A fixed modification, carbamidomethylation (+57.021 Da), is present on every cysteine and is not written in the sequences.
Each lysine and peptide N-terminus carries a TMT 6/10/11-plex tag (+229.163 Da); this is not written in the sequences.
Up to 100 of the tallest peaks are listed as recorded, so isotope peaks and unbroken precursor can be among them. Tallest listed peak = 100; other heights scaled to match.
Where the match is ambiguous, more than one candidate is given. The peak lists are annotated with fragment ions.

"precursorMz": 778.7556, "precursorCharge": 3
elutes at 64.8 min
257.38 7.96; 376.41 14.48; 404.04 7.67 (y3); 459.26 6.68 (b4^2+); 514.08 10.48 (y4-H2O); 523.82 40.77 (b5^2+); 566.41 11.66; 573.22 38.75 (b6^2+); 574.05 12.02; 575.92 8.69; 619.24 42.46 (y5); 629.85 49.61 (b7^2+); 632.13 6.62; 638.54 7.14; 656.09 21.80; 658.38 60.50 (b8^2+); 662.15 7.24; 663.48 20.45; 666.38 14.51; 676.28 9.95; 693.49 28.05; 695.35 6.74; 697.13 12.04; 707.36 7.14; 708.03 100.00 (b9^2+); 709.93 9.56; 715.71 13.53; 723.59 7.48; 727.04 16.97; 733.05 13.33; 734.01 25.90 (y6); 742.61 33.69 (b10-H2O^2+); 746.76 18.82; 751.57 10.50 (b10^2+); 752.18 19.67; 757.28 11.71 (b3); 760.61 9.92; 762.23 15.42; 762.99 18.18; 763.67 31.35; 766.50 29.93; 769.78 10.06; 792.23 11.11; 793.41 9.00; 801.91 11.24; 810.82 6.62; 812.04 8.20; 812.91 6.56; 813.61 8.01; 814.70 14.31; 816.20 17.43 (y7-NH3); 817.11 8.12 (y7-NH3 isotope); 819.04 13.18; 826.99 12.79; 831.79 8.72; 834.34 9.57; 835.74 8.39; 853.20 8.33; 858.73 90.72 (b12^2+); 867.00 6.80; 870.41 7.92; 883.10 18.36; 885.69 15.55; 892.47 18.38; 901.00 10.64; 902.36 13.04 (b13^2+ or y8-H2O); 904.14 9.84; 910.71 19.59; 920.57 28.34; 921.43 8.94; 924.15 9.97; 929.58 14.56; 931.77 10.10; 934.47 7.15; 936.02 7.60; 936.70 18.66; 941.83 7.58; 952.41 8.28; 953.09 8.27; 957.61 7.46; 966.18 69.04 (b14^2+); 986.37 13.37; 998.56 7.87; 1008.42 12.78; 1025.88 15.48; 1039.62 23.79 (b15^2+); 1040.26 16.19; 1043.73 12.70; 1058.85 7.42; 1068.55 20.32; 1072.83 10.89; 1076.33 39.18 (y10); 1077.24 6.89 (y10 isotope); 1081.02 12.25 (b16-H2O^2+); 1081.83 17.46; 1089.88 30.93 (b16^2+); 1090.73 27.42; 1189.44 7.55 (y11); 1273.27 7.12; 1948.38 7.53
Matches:
- KLGCEVLGVSVDSQFTH	very high, 99%
Modifications: only the fixed ones
Elemental formula: C97[13C]8H170N24[15N]2O31S
Cleavages seen: 13 of 16
Cleavage: one end was not made by the enzyme

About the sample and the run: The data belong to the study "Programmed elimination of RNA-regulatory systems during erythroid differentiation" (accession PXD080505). Species in the dataset: Homo sapiens and Mus musculus. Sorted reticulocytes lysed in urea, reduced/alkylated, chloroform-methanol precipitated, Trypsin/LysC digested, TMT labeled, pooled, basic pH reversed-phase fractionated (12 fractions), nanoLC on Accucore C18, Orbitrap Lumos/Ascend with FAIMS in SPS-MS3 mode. The sample was digested using trypsin. The data were collected using CID fragmentation. Fragment tolerance: 0.5 m/z.